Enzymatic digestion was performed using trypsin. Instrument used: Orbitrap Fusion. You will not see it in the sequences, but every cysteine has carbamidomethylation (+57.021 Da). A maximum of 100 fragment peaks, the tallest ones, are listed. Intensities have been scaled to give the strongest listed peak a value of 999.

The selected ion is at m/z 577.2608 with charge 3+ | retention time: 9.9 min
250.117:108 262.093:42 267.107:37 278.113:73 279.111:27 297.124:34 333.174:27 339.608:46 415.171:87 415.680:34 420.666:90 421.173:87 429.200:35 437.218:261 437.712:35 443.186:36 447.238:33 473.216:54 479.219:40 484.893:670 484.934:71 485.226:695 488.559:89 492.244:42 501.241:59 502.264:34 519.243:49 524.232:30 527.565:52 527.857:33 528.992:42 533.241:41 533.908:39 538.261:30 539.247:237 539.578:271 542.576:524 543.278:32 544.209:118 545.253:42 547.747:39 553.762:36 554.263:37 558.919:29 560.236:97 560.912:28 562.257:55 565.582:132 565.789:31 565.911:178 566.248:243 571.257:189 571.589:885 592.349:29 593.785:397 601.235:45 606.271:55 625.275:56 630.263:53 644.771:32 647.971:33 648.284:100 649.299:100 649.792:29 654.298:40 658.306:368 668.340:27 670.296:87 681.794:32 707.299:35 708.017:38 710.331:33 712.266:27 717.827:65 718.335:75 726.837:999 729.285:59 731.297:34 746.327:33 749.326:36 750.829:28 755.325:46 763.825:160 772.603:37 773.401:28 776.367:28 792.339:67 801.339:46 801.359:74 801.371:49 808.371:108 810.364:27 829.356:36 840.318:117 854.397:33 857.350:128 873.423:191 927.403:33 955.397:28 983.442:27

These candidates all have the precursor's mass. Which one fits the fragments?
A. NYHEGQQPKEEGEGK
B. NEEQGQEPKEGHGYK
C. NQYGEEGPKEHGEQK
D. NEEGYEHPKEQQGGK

Choose A, NYHEGQQPKEEGEGK. Compare the matched b and y ions: 20 for A, 2 for B, 2 for C and 3 for D.

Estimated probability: 99%
Matched peaks: a2 at 250.117; int. HE at 267.107; b2 at 278.113; y3 at 333.174; b3 at 415.171; b7-NH3²⁺ at 420.666; y8²⁺ at 437.218; int. EGQQ at 443.186; y13³⁺ at 484.893; y13³⁺+i at 485.226; y9-H2O²⁺ at 492.244; y9²⁺ at 501.241; y5 at 519.243; b9-NH3²⁺ at 533.241; y14³⁺ at 539.247; y14³⁺+i at 539.578; b4 at 544.209; precursor-H2O³⁺ at 571.257; precursor-NH3³⁺ at 571.589; y11²⁺ at 593.785; b5 at 601.235; b10²⁺ at 606.271; y6-H2O at 630.263; y6 at 648.284; y12-H2O²⁺ at 649.299; y12-NH3²⁺ at 649.792; y12²⁺ at 658.306; b6-NH3 at 712.266; y13-H2O²⁺ at 717.827; y13-NH3²⁺ at 718.335; y13²⁺ at 726.837; b6 at 729.285; b13-NH3²⁺ at 755.325; b13²⁺ at 763.825; y7 at 776.367; b14²⁺ at 792.339; y14²⁺ at 808.371; a7 at 829.356; b7-NH3 at 840.318; b7 at 857.350; y8 at 873.423